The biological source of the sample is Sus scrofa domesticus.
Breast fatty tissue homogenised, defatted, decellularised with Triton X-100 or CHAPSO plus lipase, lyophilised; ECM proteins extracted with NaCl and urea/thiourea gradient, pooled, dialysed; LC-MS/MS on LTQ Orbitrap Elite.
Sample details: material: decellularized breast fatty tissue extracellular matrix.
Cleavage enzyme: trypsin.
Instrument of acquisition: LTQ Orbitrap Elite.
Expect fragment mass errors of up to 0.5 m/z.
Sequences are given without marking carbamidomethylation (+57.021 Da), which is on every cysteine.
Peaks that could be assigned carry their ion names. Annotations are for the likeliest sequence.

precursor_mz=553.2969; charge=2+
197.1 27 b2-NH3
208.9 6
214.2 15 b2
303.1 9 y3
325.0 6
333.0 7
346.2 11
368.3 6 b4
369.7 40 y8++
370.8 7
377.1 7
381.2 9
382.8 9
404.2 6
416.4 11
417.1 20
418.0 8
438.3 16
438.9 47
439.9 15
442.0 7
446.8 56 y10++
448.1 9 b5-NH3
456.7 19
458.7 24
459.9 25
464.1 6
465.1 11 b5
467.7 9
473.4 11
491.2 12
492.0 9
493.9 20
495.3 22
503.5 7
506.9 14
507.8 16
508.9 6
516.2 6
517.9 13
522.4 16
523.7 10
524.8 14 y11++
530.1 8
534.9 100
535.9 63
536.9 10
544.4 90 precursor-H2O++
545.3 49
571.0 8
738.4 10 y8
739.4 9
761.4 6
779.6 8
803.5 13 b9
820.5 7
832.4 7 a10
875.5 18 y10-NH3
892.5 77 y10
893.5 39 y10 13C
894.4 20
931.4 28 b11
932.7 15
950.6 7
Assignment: GRPGPP(+15.99)GPAGAR 65%; or GRPGPPGP(+15.99)AGAR 10%; or none of these 25%
Too few site-determining ions to place the modification firmly.
Precursor neutral mass: 1104.579 Da